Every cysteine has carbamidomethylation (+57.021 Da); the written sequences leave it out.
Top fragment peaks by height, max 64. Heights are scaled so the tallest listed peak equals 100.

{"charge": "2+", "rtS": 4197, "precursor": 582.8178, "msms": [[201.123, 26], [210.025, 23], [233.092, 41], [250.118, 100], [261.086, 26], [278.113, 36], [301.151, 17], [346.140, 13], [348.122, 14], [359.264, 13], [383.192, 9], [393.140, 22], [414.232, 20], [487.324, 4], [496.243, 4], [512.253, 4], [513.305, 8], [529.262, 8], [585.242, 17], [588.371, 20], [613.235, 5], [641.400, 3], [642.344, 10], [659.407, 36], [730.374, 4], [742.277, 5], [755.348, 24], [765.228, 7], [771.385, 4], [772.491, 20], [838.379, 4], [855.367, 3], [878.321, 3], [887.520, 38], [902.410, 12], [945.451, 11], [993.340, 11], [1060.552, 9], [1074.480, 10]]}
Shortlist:
* NYDIATQLVK (confident, 99%)
Chemical formula: C52H85N13O17
Error: +2.1 ppm
Explained intensity: 55%
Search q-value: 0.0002
Organism: Salmo salar
Measured neutral mass: 1163.621 Da
Specificity: one end was not made by the enzyme
Annotated peaks: a2 = 250.118; y8 = 887.520; b2 = 278.113; y6 = 659.407; b2-NH3 = 261.086; b3 = 393.140; int IATQ = 414.232; y7 = 772.491; y5 = 588.371; int ATQ = 301.151; y3 = 359.264; y4 = 487.324; y6-H2O = 641.400

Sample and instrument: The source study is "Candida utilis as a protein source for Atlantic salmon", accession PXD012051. The sample analysed here came from Salmo salar. Conditions of this sample: material: blood plasma. Proteolytic enzyme: trypsin. The instrument was Q Exactive.